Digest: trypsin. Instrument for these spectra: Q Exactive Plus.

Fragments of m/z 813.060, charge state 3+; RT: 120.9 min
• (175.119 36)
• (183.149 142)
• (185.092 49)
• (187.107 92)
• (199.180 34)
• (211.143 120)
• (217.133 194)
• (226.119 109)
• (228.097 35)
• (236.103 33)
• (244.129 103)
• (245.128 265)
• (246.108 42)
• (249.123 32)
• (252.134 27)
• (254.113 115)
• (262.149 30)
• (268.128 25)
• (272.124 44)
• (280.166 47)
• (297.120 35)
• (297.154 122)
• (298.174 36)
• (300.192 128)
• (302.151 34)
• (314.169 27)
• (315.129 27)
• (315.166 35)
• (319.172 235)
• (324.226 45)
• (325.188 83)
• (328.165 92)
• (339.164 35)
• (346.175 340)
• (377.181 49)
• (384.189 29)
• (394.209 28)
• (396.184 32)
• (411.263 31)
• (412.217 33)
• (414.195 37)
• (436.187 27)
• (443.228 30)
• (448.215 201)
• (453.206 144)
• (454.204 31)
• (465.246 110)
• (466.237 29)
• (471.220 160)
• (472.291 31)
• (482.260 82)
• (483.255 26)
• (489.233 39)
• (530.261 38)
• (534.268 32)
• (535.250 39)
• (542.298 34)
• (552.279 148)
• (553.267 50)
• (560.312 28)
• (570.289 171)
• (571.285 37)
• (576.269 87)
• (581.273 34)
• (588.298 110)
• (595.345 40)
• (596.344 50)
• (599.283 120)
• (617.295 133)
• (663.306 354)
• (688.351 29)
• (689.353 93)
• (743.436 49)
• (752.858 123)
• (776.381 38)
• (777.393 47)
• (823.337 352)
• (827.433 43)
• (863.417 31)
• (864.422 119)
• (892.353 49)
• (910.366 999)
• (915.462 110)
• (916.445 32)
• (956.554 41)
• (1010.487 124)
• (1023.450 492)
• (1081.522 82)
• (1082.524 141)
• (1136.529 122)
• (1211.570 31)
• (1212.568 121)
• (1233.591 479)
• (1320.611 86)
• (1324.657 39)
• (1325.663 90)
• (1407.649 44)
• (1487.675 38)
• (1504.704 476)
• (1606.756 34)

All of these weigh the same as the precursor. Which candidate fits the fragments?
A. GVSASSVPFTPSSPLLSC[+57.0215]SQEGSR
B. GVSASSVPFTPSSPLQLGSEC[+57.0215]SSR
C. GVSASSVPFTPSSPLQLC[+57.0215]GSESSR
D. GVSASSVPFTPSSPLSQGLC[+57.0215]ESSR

Pick A, GVSASSVPFTPSSPLLSC[+57.0215]SQEGSR. For the b and y ions, the match counts are 20 for A, 14 for B, 14 for C and 14 for D.

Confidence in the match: high
Explained peaks:
- 175.119: y1
- 262.149: y2
- 319.172: y3
- 448.215: y4
- 576.269: y5
- 663.306: y6
- 823.337: y7
- 910.366: y8
- 1023.450: y9
- 1136.529: y10
- 1233.591: y11
- 617.295: y11++
- 1320.611: y12
- 1407.649: y13
- 1504.704: y14
- 752.858: y14++
- 244.129: b3
- 315.166: b4
- 489.233: b6
- 588.298: b7
- 245.128: y2-NH3
- 892.353: y8-H2O
- 1487.675: y14-NH3
- 916.445: y17-H2O++
- 226.119: b3-H2O
- 297.154: b4-H2O
- 384.189: b5-H2O
- 471.220: b6-H2O
- 570.289: b7-H2O
- 915.462: b10-H2O
- 183.149: int PL-CO
- 185.092: int PS
- 187.107: int VS
- 211.143: int PL
- 228.097: int SAS-H2O
- 246.108: int SAS
- 249.123: int FT
- 254.113: int PSS-H2O
- 272.124: int PSS
- 280.166: int SPL-H2O
- 297.120: int QEG-H2O
- 298.174: int SPL
- 315.129: int QEG
- 324.226: int PLL
- 328.165: int PFT-H2O
- 346.175: int PFT
- 443.228: int PFTP
- 482.260: int PSSPL
- 530.261: int PFTPS
- 595.345: int PSSPLL